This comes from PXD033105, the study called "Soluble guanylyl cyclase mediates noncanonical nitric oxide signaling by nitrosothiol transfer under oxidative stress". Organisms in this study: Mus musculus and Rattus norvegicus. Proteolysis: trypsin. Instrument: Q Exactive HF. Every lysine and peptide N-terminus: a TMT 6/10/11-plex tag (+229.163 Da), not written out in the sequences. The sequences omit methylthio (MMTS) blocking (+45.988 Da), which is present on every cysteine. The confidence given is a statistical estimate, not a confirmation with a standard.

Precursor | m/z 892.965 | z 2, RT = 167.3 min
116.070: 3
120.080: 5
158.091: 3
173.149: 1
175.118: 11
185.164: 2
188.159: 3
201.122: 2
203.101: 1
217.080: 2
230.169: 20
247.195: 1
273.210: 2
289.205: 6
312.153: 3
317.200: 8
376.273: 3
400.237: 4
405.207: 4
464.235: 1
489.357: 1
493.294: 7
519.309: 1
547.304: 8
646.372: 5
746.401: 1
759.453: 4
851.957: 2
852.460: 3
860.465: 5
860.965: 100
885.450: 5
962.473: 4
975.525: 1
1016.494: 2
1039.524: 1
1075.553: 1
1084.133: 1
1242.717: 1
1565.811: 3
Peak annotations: {"175.118": "y1 +R", "405.207": "y3 +TE", "746.401": "y6 +LVE", "962.473": "y8 +SE", "1075.553": "y9 +L", "317.200": "b1 +S", "464.235": "b2 +M[Oxidation]", "1039.524": "b7", "158.091": "y1-NH3", "400.237": "b2-CH4SO", "547.304": "b3-CH4SO", "646.372": "b4-CH4SO", "759.453": "b5-CH4SO", "975.525": "b7-CH4SO", "289.205": "a1", "860.965": "parent-CH4SO++", "120.080": "imm F", "230.169": "whole tag"}
Peptide matches:
  SM[Oxidation]FVLSELVETER, probability 0.99
Modifications: oxidation on M2 | Cleavages seen: 7 of 12 | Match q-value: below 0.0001 | Protein match: Rho guanine nucleotide exchange factor 25 (Arhgef25, Q6P720) | Protein positions: 200-212 | Species: Rattus norvegicus